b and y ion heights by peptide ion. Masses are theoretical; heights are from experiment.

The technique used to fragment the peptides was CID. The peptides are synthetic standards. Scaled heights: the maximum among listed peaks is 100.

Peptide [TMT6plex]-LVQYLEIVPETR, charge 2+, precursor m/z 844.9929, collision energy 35
1187.724 Th / 100 = b(8)
1088.655 Th / 72 = b(7)
975.571 Th / 69 = b(6)
502.262 Th / 57 = y(4)
1247.663 Th / 51 = y(10)
1346.731 Th / 51 = y(11)
733.445 Th / 50 = b(4)
714.414 Th / 46 = y(6)
570.381 Th / 44 = b(3)
276.167 Th / 43 = y(2)
442.323 Th / 42 = b(2)
343.254 Th / 40 = b(1)
1119.604 Th / 40 = y(9)
956.541 Th / 37 = y(8)
1413.819 Th / 36 = b(10)
601.330 Th / 29 = y(5)
846.529 Th / 4 = b(5)
1514.867 Th / 4 = b(11)
405.209 Th / 1 = y(3)
1284.776 Th / 1 = b(9)

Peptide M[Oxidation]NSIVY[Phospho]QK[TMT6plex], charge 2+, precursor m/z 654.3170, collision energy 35
846.432 Th / 100 = y(4)
747.364 Th / 86 = y(3)
959.516 Th / 31 = y(5)
504.334 Th / 30 = y(2)
376.276 Th / 26 = y(1)
262.086 Th / 20 = b(2)
561.270 Th / 17 = b(5)
1046.548 Th / 16 = y(6)
462.202 Th / 13 = b(4)
349.118 Th / 11 = b(3)
480.262 Th / 8 = y(5)^2
804.300 Th / 8 = b(6)
932.358 Th / 8 = b(7)
423.720 Th / 7 = y(4)^2
523.778 Th / 6 = y(6)^2
580.799 Th / 2 = y(7)^2

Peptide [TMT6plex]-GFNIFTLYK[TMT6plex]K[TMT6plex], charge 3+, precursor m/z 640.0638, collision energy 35
771.958 Th / 100 = b(9)^2
505.344 Th / 53 = y(4)^2
661.387 Th / 53 = b(4)
376.276 Th / 47 = y(1)
448.802 Th / 47 = y(3)^2
896.597 Th / 47 = y(3)
548.303 Th / 41 = b(3)
555.868 Th / 41 = y(5)^2
629.402 Th / 41 = y(6)^2
733.534 Th / 29 = y(2)
808.456 Th / 29 = b(5)
816.500 Th / 29 = y(9)^2
685.944 Th / 24 = y(7)^2
742.966 Th / 24 = y(8)^2
909.503 Th / 24 = b(6)
434.260 Th / 18 = b(2)
1110.729 Th / 18 = y(5)
287.192 Th / 12 = b(1)
367.270 Th / 12 = y(2)^2
1009.681 Th / 12 = y(4)
1022.587 Th / 12 = b(7)
1257.797 Th / 12 = y(6)
1185.651 Th / 6 = b(8)

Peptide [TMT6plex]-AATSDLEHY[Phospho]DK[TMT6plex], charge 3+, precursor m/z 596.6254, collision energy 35
436.199 Th / 100 = y(4)^2
675.351 Th / 80 = b(5)
557.263 Th / 60 = y(6)^2
917.478 Th / 55 = b(7)
491.303 Th / 53 = y(2)
734.332 Th / 49 = y(3)
376.276 Th / 44 = y(1)
527.772 Th / 37 = b(8)^2
649.287 Th / 23 = b(9)^2
706.800 Th / 22 = b(10)^2
788.435 Th / 20 = b(6)
658.292 Th / 9 = y(8)^2
871.391 Th / 8 = y(4)
473.292 Th / 7 = b(3)
744.334 Th / 6 = y(10)^2
560.324 Th / 5 = b(4)
500.721 Th / 4 = y(5)^2
301.207 Th / 3 = b(1)
372.244 Th / 3 = b(2)
708.816 Th / 3 = y(9)^2
614.776 Th / 2 = y(7)^2
1054.537 Th / 2 = b(8)
367.670 Th / 1 = y(3)^2

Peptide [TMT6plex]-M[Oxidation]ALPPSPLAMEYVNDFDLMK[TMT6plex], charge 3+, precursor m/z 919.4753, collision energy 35
561.327 Th / 100 = b(3)
376.276 Th / 53 = y(1)
1111.566 Th / 29 = y(7)
507.316 Th / 24 = y(2)
735.427 Th / 19 = y(4)
882.496 Th / 17 = y(5)
751.874 Th / 15 = y(10)^2
620.400 Th / 14 = y(3)
377.206 Th / 10 = b(1)
997.523 Th / 10 = y(6)
842.464 Th / 9 = b(6)
1210.634 Th / 9 = y(8)
1098.550 Th / 8 = y(17)^2
1123.638 Th / 7 = b(9)
448.243 Th / 6 = b(2)
852.912 Th / 6 = y(12)^2
1052.601 Th / 6 = b(8)
687.352 Th / 4 = y(9)^2
1254.679 Th / 4 = b(10)
1373.697 Th / 4 = y(9)
1383.721 Th / 4 = b(11)
755.432 Th / 3 = b(5)
817.394 Th / 3 = y(11)^2
939.517 Th / 3 = b(7)
957.981 Th / 3 = y(14)^2
1645.853 Th / 3 = b(13)
556.286 Th / 2 = y(7)^2
1546.785 Th / 2 = b(12)
605.821 Th / 1 = y(8)^2
658.380 Th / 1 = b(4)
909.454 Th / 1 = y(13)^2
1050.023 Th / 1 = y(16)^2
1502.740 Th / 1 = y(10)

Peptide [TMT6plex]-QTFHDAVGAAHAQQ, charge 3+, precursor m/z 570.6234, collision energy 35
465.238 Th / 100 = b(6)^2
514.772 Th / 87 = b(7)^2
429.719 Th / 83 = b(5)^2
682.327 Th / 78 = y(7)
718.368 Th / 42 = b(12)^2
782.397 Th / 36 = b(13)^2
543.282 Th / 28 = b(8)^2
372.206 Th / 26 = b(4)^2
606.345 Th / 26 = b(3)
614.320 Th / 25 = b(10)^2
781.395 Th / 22 = y(8)
578.801 Th / 20 = b(9)^2
358.229 Th / 16 = b(1)
852.432 Th / 16 = y(9)
967.459 Th / 12 = y(10)
483.231 Th / 10 = y(4)
552.763 Th / 6 = y(11)^2
554.268 Th / 6 = y(5)
625.305 Th / 6 = y(6)
459.276 Th / 4 = b(2)
346.172 Th / 3 = y(3)
626.297 Th / 3 = y(12)^2
743.404 Th / 3 = b(4)
1227.632 Th / 3 = b(10)
275.135 Th / 1 = y(2)

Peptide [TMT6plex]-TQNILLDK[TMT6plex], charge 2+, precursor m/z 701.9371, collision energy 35
1027.599 Th / 100 = b(7)
376.276 Th / 98 = y(1)
686.403 Th / 35 = b(4)
717.471 Th / 34 = y(4)
799.488 Th / 30 = b(5)
604.387 Th / 28 = y(3)
573.319 Th / 27 = b(3)
912.572 Th / 25 = b(6)
491.303 Th / 22 = y(2)
944.598 Th / 17 = y(6)
331.218 Th / 10 = b(1)
459.276 Th / 10 = b(2)
830.555 Th / 10 = y(5)
1072.656 Th / 10 = y(7)
359.239 Th / 4 = y(4)^2
415.781 Th / 1 = y(5)^2
472.803 Th / 1 = y(6)^2

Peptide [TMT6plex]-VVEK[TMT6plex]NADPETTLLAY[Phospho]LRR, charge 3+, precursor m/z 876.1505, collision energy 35
607.861 Th / 100 = b(7)^2
706.869 Th / 46 = y(11)^2
1214.714 Th / 31 = b(7)
1412.730 Th / 22 = y(11)
658.342 Th / 12 = y(10)^2
1315.677 Th / 12 = y(10)
758.371 Th / 9 = y(5)
935.040 Th / 9 = b(13)^2
1186.634 Th / 6 = y(9)
1226.666 Th / 6 = b(17)^2
550.347 Th / 5 = b(6)^2
687.334 Th / 4 = y(4)
771.432 Th / 4 = b(10)^2
821.956 Th / 4 = b(11)^2
970.559 Th / 4 = b(14)^2
514.829 Th / 3 = b(5)^2
557.350 Th / 3 = b(3)
720.909 Th / 3 = b(9)^2
799.901 Th / 3 = y(13)^2
856.922 Th / 3 = y(14)^2
984.539 Th / 3 = y(7)
1149.606 Th / 3 = y(17)^2
329.239 Th / 2 = b(1)
428.307 Th / 2 = b(2)
457.807 Th / 2 = b(4)^2
764.382 Th / 2 = y(12)^2
878.498 Th / 2 = b(12)^2
1028.651 Th / 2 = b(5)
1085.587 Th / 2 = y(8)
1099.688 Th / 2 = b(6)
444.304 Th / 1 = y(3)
593.821 Th / 1 = y(9)^2
914.608 Th / 1 = b(4)
1035.551 Th / 1 = y(15)^2
1092.074 Th / 1 = b(15)^2

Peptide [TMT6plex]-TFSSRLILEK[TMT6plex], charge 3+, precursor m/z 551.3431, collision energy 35
618.402 Th / 100 = y(3)
505.318 Th / 83 = y(2)
404.729 Th / 78 = b(5)^2
376.276 Th / 74 = y(1)
731.486 Th / 48 = y(4)
638.877 Th / 35 = b(9)^2
844.570 Th / 35 = y(5)
661.406 Th / 30 = y(9)^2
517.813 Th / 26 = b(7)^2
461.271 Th / 22 = b(6)^2
565.318 Th / 17 = b(3)
331.218 Th / 13 = b(1)
478.286 Th / 13 = b(2)
574.355 Th / 13 = b(8)^2
587.871 Th / 13 = y(8)^2
652.350 Th / 13 = b(4)
500.839 Th / 4 = y(6)^2

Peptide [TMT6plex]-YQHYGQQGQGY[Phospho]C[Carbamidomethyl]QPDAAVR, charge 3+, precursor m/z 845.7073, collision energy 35
810.346 Th / 100 = b(11)^2
628.341 Th / 86 = y(6)
829.343 Th / 82 = y(14)^2
1060.430 Th / 82 = b(15)^2
567.780 Th / 81 = b(7)^2
954.390 Th / 79 = b(13)^2
660.320 Th / 72 = b(9)^2
765.314 Th / 72 = y(13)^2
756.400 Th / 53 = y(7)
1216.482 Th / 50 = y(10)
658.351 Th / 48 = b(3)
821.414 Th / 48 = b(4)
416.262 Th / 42 = y(4)
1181.001 Th / 39 = b(18)^2
503.751 Th / 35 = b(6)^2
688.831 Th / 35 = b(10)^2
1095.949 Th / 31 = b(16)^2
1006.494 Th / 30 = b(6)
596.291 Th / 29 = b(8)^2
916.431 Th / 29 = y(8)
1131.467 Th / 28 = b(17)^2
521.292 Th / 25 = b(2)
1134.553 Th / 24 = b(7)
878.436 Th / 19 = b(5)
1401.562 Th / 19 = y(12)
939.385 Th / 17 = y(16)^2
1191.574 Th / 16 = b(8)
672.774 Th / 15 = y(11)^2
890.361 Th / 15 = b(12)^2
701.284 Th / 14 = y(12)^2
345.224 Th / 12 = y(3)
1007.915 Th / 12 = y(17)^2
1159.460 Th / 10 = y(9)
531.289 Th / 9 = y(5)
458.719 Th / 8 = y(8)^2
411.211 Th / 7 = b(4)^2
857.854 Th / 7 = y(15)^2
329.679 Th / 5 = b(3)^2
393.234 Th / 5 = b(1)
608.744 Th / 5 = y(10)^2
1071.944 Th / 5 = y(18)^2
1319.633 Th / 5 = b(9)
274.187 Th / 3 = y(2)
439.722 Th / 3 = b(5)^2
580.234 Th / 3 = y(9)^2
1344.540 Th / 2 = y(11)
378.704 Th / 1 = y(7)^2
1002.917 Th / 1 = b(14)^2
1376.654 Th / 1 = b(10)
1619.684 Th / 1 = b(11)

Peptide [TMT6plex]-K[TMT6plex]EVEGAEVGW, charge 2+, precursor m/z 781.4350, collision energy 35
601.345 Th / 100 = b(7)^2
650.879 Th / 55 = b(8)^2
679.390 Th / 42 = b(9)^2
536.824 Th / 14 = b(6)^2
587.428 Th / 13 = b(1)
1201.683 Th / 8 = b(7)
501.305 Th / 6 = b(5)^2
944.582 Th / 5 = b(4)
1072.640 Th / 5 = b(6)
716.471 Th / 3 = b(2)
815.539 Th / 3 = b(3)
262.119 Th / 1 = y(2)
1001.603 Th / 1 = b(5)
1300.751 Th / 1 = b(8)
1357.773 Th / 1 = b(9)

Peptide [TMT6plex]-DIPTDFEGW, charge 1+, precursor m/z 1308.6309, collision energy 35
771.409 Th / 100 = b(5)
1047.520 Th / 51 = b(7)
1104.541 Th / 24 = b(8)
458.281 Th / 23 = b(2)
851.357 Th / 22 = y(7)
918.477 Th / 17 = b(6)
964.441 Th / 11 = y(8)
656.382 Th / 5 = b(4)
555.334 Th / 2 = b(3)